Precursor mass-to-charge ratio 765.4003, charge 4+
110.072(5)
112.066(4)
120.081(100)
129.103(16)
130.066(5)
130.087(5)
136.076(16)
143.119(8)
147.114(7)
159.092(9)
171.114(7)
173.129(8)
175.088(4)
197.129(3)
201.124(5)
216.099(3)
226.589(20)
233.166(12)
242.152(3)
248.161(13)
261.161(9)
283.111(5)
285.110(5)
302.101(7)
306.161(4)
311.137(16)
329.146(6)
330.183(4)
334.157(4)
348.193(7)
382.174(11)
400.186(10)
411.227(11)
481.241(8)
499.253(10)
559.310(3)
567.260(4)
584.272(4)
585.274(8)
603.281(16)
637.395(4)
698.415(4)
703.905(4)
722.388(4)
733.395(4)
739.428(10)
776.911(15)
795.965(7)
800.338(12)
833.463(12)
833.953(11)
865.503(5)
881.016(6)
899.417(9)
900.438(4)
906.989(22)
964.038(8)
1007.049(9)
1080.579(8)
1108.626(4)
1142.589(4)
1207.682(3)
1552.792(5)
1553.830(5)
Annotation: 147.114: y1 | 248.161: y2 | 411.227: y3 | 637.395: y5 | 865.503: y7 | 1108.626: y9 | 1207.682: y10 | 733.395: y12^2 | 1552.792: y13 | 776.911: y13^2 | 833.463: y14^2 | 906.989: y15^2 | 1007.049: y17^2 | 1080.579: y18^2 | 329.146: b3 | 400.186: b4 | 499.253: b5 | 800.338: b8 | 899.417: b9 | 129.103: y1-18 | 130.087: y1-17 | 311.137: b3-18 | 382.174: b4-18 | 481.241: b5-18 | 143.119: int. AV-28 | 171.114: int. AV | 173.129: int. SL-28 | 201.124: int. SL | 233.166: int. LF-28 | 242.152: int. AVA | 261.161: int. LF | 302.101: int. ADD | 330.183: int. FSL-18 | 348.193: int. FSL | 120.081: imm. F | 136.076: imm. Y
What it could be: {"EAQAVADDVFSLFISEEVDKVELLYTK": "99%"}
Formula: C139H216N30O47; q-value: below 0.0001; Precursor neutral mass: 3057.572 Da

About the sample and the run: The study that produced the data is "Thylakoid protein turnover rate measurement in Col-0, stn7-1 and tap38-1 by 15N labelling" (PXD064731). Biological source: Arabidopsis thaliana. Sample details: strain: Col-0; genotype: wild type; treatment: 15N metabolic labelling. The protease here was trypsin. Acquisition: HCD on Orbitrap Exploris 240.